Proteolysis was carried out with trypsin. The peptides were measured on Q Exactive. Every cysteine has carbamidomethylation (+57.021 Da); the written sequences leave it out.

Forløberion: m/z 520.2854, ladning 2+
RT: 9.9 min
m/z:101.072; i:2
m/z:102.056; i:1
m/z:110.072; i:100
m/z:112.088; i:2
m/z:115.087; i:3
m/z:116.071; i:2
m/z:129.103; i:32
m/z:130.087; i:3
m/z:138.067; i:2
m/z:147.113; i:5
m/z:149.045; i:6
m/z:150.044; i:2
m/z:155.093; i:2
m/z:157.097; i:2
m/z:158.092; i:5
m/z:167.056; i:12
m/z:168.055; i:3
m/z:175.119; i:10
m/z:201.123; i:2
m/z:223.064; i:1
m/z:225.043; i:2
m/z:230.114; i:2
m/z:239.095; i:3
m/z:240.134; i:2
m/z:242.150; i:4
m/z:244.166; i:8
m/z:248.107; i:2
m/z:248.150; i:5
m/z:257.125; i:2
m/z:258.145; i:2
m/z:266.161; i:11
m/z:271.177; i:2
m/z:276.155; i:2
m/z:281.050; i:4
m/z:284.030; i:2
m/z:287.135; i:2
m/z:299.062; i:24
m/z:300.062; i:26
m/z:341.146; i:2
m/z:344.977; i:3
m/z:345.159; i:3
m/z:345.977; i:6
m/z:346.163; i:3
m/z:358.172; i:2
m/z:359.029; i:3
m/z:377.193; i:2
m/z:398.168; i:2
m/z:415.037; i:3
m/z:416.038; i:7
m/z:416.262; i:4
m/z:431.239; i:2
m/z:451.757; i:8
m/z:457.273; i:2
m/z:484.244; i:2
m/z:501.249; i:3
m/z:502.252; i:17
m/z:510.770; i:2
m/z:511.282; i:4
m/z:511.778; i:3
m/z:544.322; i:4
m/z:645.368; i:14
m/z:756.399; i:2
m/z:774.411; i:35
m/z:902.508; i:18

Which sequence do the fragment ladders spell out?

Neutral precursor mass: 1038.556 Da, from m/z 520.2854 at charge 2+.

Series: y; read from: C-terminus; start: water plus a proton (19.018):
y1 175.119: +156.101 = R
y 416.262: +241.143 = a gap that could be L/I + Q
y 544.322: +128.060 = Q
y 645.368: +101.046 = T
y 774.411: +129.043 = E
y 902.508: +128.097 = K
MH+ - last y ion: 137.06 = H

So far the sequence reads HKETQ{241.143}R, with masses in place of the unread parts.

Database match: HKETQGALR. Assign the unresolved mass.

Gap 241.143 -> GAL (241.143)
The whole peptide comes to 1038.557 Da, against 1038.556 measured.

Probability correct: 0.99
Peak assignments: 101.072 = imm. Q; 102.056 = imm. E; 110.072 = imm. H; 112.088 = imm. R-NH3; 158.092 = y1-NH3; 175.119 = y1; 230.114 = TQ internal; 240.134 = KE-H2O internal; 242.150 = GAL internal; 248.150 = b2-H2O; 257.125 = QGA internal; 258.145 = KE internal; 266.161 = b2; 271.177 = y2-NH3; 287.135 = TQG internal; 358.172 = TQGA internal; 377.193 = b3-H2O; 416.262 = y4; 451.757 = y8(2+); 511.282 = prec-H2O(2+); 511.778 = prec-NH3(2+); 544.322 = y5; 645.368 = y6; 756.399 = y7-H2O; 774.411 = y7; 902.508 = y8